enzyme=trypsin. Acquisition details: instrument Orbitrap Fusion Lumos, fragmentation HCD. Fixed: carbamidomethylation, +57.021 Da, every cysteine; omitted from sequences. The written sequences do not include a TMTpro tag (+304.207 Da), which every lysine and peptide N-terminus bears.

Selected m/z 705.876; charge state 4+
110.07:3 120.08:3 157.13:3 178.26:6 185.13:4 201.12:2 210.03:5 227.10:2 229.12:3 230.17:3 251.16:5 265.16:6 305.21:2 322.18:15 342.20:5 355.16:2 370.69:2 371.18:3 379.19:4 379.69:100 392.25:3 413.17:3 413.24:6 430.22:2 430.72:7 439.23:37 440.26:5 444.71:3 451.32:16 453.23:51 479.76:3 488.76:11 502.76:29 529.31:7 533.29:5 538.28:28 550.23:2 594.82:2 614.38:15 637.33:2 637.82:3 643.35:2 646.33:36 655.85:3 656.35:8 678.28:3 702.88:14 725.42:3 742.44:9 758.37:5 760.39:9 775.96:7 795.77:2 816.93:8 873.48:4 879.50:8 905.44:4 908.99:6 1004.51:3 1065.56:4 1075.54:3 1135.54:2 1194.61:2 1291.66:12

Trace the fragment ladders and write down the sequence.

The 4+ precursor ion, m/z 705.876, has neutral mass 2819.475 Da.

y series (read from the C-terminus; start 19.018, water plus a proton):
y1 451.32: +432.30 = K(+304.21)
y2 614.38: +163.06 = Y
y3 742.44: +128.06 = Q
y4 879.50: +137.06 = H
y 1065.56: +186.06 = a gap (could be W, or A + D, or E + G, in either order)
y 1194.61: +129.05 = E
y 1291.66: +97.05 = P
Intact peptide (MH+) less the final y ion: 1528.82 = a gap that this step does not resolve

From the N-terminus, the b series, with one proton (1.007) as its origin:
b1 392.25: +391.24 = S with the terminal +304.21
b2 529.31: +137.06 = H
b3 643.35: +114.04 = N
b4 758.37: +115.02 = D
b5 905.44: +147.07 = F
b6 1004.51: +99.07 = V
b7 1075.54: +71.03 = A

From b 1075.54, y 1291.66 and the neutral mass: 454.29 = a gap that this step does not resolve

Reading, N- to C-terminus: SHNDFVA[454.29]PE[186.06]HQYK (unresolved stretches are given as masses).

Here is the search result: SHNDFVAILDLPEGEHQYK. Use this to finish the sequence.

454.29 = ILDL (calculated 454.279)
186.06 = GE (calculated 186.064)
Peptide mass: 2819.474 Da (calculated).

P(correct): 0.99
Fragment ions:
  110.07 H immonium
  120.08 F immonium
  157.13 int(AI-CO)
  185.13 int(AI)
  201.12 int(LD-CO)
  227.10 int(PE)
  229.12 int(LD)
  265.16 b(2)²⁺
  305.21 whole tag
  322.18 b(3)²⁺
  342.20 int(ILD)
  370.69 b(4)-H2O²⁺
  371.18 b(4)-NH3²⁺
  379.69 b(4)²⁺
  392.25 b(1)
  413.17 int(PEGE)
  413.24 int(AILD)
  440.26 y(4)²⁺
  444.71 b(5)-NH3²⁺
  451.32 y(1)
  453.23 b(5)²⁺
  502.76 b(6)²⁺
  529.31 b(2)
  533.29 y(6)²⁺
  538.28 b(7)²⁺
  550.23 int(PEGEH)
  594.82 b(8)²⁺
  614.38 y(2)
  637.33 y(8)-H2O²⁺
  637.82 y(8)-NH3²⁺
  643.35 b(3)
  646.33 y(8)²⁺
  678.28 int(PEGEHQ)
  702.88 y(9)²⁺
  725.42 y(3)-NH3
  742.44 y(3)
  758.37 b(4)
  760.39 y(10)²⁺
  816.93 y(11)²⁺
  873.48 y(12)²⁺
  879.50 y(4)
  905.44 b(5)
  908.99 y(13)²⁺
  1004.51 b(6)
  1065.56 y(6)
  1075.54 b(7)
  1194.61 y(7)
  1291.66 y(8)